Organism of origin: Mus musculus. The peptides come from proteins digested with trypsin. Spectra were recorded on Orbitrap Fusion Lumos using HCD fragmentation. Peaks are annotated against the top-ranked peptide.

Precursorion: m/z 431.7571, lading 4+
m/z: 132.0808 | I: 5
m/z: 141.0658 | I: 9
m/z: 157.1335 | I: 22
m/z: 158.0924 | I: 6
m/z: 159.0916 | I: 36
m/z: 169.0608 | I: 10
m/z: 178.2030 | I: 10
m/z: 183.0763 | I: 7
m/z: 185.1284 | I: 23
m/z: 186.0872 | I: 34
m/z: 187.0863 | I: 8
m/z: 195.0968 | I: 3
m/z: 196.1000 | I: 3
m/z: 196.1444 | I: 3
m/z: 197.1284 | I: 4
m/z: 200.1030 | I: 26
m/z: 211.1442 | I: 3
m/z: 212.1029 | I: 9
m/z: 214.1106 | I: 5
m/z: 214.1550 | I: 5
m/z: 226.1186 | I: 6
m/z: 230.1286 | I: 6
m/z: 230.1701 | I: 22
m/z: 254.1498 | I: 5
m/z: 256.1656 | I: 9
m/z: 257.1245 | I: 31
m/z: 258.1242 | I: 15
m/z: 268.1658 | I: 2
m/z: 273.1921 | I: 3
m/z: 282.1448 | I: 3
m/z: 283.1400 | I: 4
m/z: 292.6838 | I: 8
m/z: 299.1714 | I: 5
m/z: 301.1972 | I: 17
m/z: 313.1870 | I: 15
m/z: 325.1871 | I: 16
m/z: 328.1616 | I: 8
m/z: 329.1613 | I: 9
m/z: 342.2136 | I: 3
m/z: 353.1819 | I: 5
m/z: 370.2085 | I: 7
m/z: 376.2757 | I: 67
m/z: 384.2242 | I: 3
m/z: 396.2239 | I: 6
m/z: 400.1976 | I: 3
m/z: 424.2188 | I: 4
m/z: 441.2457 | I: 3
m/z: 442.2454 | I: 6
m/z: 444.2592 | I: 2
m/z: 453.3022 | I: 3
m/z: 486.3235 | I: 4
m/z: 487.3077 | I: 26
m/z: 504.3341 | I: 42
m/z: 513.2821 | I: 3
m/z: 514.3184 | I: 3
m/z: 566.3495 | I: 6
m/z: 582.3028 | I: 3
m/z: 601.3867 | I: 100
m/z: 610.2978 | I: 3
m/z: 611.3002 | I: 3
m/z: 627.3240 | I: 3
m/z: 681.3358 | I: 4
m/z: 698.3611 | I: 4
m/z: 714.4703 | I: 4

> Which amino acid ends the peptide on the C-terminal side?
K = lysine.

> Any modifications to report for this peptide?
Yes. Modification list: a TMT 6/10/11-plex tag on K14.

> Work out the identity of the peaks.
internal AI-CO 157.1335
a2 158.0924
imm(W) 159.0916
b2-NH3 169.0608
internal AI 185.1284
b2 186.0872
internal AQ 200.1030
internal IP 211.1442
internal PQ 226.1186
internal AW-CO 230.1286
cleaved tag 230.1701
internal AIA 256.1656
b3 257.1245
internal AW 258.1242
y3-NH3^2 292.6838
internal NAI 299.1714
y3^2 301.1972
internal LAQ 313.1870
internal AWA 329.1613
a4 342.2136
b4-NH3 353.1819
b4 370.2085
y1 376.2757
internal ALAQ 384.2242
b5-NH3 424.2188
b5 441.2457
internal AIAW 442.2454
y2-H2O 486.3235
y2-NH3 487.3077
y2 504.3341
y3 601.3867
b6-NH3 610.2978
b6 627.3240
b7-NH3 681.3358
b7 698.3611
y4 714.4703

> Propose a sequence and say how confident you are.
ANAIAWALAQIPQK(tmt) - 0.99

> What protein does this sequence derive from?
UDP-glucuronosyltransferase 2B17 (Ugt2b17, P17717), residues 322 to 335; the same sequence is also encoded elsewhere (other genes: 2).